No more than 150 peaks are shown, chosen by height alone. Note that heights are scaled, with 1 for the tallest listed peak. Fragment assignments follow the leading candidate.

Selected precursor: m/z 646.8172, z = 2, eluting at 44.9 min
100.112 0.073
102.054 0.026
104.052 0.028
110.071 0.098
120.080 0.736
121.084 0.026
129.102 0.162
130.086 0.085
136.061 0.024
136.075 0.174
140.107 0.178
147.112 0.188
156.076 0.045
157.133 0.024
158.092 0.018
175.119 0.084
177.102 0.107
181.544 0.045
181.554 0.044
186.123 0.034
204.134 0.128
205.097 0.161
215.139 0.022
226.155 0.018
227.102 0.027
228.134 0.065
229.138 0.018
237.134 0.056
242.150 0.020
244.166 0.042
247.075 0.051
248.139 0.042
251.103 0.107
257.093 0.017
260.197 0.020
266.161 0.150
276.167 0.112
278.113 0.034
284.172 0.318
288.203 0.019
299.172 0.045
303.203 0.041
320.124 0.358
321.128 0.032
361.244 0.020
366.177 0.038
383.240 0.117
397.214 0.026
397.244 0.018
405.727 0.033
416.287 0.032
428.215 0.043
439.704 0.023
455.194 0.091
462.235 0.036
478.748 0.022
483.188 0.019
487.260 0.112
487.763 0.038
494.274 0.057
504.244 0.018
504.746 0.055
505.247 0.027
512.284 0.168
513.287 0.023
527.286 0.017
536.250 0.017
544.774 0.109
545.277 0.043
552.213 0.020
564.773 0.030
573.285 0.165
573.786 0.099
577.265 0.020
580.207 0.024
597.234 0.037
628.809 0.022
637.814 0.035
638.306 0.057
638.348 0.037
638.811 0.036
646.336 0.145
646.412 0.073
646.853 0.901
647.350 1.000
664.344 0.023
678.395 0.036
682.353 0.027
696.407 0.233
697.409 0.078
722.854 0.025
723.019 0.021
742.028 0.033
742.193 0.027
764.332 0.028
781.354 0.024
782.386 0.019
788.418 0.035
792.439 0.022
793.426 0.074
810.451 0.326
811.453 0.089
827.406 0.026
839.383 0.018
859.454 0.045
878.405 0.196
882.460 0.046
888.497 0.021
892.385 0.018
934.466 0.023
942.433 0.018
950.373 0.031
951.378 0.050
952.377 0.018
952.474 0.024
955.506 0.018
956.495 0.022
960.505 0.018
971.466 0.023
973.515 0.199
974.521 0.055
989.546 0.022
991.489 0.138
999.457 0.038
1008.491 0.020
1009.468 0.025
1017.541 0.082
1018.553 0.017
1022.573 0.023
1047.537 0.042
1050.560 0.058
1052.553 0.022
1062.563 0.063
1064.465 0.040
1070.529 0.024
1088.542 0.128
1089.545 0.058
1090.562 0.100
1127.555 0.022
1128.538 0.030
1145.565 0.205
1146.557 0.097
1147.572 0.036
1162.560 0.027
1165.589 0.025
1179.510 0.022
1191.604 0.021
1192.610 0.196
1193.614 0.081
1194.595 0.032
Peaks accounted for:
120.080  imm F
320.124  b_3
810.451  y_6
284.172  y_2
696.407  y_5
1145.565  y_9
973.515  y_7
147.112  y_1
136.075  imm Y
512.284  y_4
573.285  y_9++
129.102  y_1-H2O
205.097  b_2
266.161  y_2-H2O
1088.542  y_8
383.240  y_3
487.260  y_7++
544.774  y_8++
177.102  a_2
573.786  y_9++ 13C
110.071  imm H
455.194  a_4
811.453  y_6 13C
130.086  y_1-NH3
697.409  y_5 13C
793.426  y_6-NH3
1089.545  y_8 13C
638.306  precursor-NH3++
494.274  y_4-H2O
237.134  internal-VH
974.521  y_7 13C
299.172  internal-NK[Propionyl]
428.215  internal-NK[Propionyl]E
545.277  y_8++ 13C
487.763  y_7++ 13C
366.177  internal-EVH
597.234  b_5
462.235  internal-YNK[Propionyl]
678.395  y_5-H2O
638.811  precursor-NH3++ 13C
637.814  precursor-H2O++
278.113  internal-YN
405.727  y_6++
321.128  b_3 13C
564.773  y_9-NH3++
1128.538  y_9-NH3
764.332  b_6-NH3
121.084  imm F 13C
102.054  imm E
397.214  y_6-NH3++
1009.468  b_8
781.354  b_6
1070.529  y_8-H2O
580.207  b_5-NH3
513.287  y_4 13C
792.439  y_6-H2O
478.748  y_7-NH3++
956.495  y_7-NH3
1127.555  y_9-H2O
577.265  internal-DYNK[Propionyl]
483.188  b_4
955.506  y_7-H2O
892.385  b_7-H2O
527.286  internal-NK[Propionyl]EV
Candidates, best first:
1) FGDYNK[Propionyl]EVHK (probable)
PTMs: propionylation on K6; Monoisotopic mass: 1291.6197 Da; Mass error: +0.1 ppm; Share of listed intensity explained: 51%; Cleavages seen: 9 of 9; Protein match: Ezrin (EZR, P15311); Taxon: Homo sapiens; Order not fixed by the main ion series: none

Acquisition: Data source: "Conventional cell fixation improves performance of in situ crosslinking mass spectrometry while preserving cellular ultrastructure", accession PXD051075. Organisms in this study: Escherichia coli and Homo sapiens. The sample: strain: A549; material: cells; treatment: 4% formaldehyde fixation; dose: 1 mM labeling reagent; time: 30 min labeling; medium: Ham's F-12K with 10% FBS. The protein sample was treated with trypsin for digestion. For these measurements the instrument was Orbitrap Eclipse and fragmentation was done by HCD.